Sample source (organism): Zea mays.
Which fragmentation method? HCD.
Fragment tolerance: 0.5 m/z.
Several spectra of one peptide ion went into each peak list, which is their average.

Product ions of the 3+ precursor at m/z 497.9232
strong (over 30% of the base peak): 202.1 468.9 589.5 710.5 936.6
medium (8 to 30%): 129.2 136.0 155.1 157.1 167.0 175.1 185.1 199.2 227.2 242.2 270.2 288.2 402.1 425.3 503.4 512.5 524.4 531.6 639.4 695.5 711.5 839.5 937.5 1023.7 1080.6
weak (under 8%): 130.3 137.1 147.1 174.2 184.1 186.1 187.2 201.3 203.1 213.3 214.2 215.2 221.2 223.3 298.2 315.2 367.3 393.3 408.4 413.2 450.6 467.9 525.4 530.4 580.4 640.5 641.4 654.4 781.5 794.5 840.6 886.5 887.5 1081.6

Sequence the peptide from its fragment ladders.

The precursor's neutral mass is 1490.748 Da, given m/z 497.9232 and charge 3+.

y-ion ladder, read starting at the C-terminus, from H2O plus a proton (19.018):
y1 175.1: +156.1 = R
y2 288.2: +113.1 = L/I
y3 425.3: +137.1 = H
y4 524.4: +99.1 = V
y5 639.4: +115.0 = D
y6 710.5: +71.1 = A
y7 839.5: +129.0 = E
y8 936.6: +97.1 = P
y9 1023.7: +87.1 = S
y10 1080.6: +56.9 = G
How far from the last y ion to MH+? 411.2 = a stretch of undetermined residues

b ions read from the N-terminal end; the starting point is a proton (1.007):
b2 202.1: +201.1 = a mass that would fit N + S
b3 315.2: +113.1 = L/I

From b 315.2, y 1080.6 and the neutral mass: 97.0 = P

Together the steps give [201.1 Da]LPGSPEADVHLR, with each open stretch written as its mass. I and L are not distinguished.

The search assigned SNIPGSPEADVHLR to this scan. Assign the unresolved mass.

SN weighs 201.075, for the gap of 201.1.
Total: 1490.748 Da calculated, 1490.748 Da from the precursor.

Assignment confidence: 0.99
Matched peaks: 202.1 = b2+, 936.6 = y8+, 468.9 = y8++, 710.5 = y6+, 589.5 = y11++, 524.4 = y4+, 1080.6 = y10+, 839.5 = y7+, 185.1 = b2-NH3+, 157.1 = y1-H2O+, 503.4 = y9-H2O++, 937.5 = y8+ M+1, 639.4 = y5+, 175.1 = y1+, 512.5 = y9++, 425.3 = y3+, 1023.7 = y9+, 711.5 = y6+ M+1, 288.2 = y2+, 580.4 = y11-H2O++, 174.2 = a2+, 1081.6 = y10+ M+1, 298.2 = b3-NH3+, 840.6 = y7+ M+1, 315.2 = b3+, 640.5 = y5+ M+1, 213.3 = y3++, 184.1 = b2-H2O+, 408.4 = y3-NH3+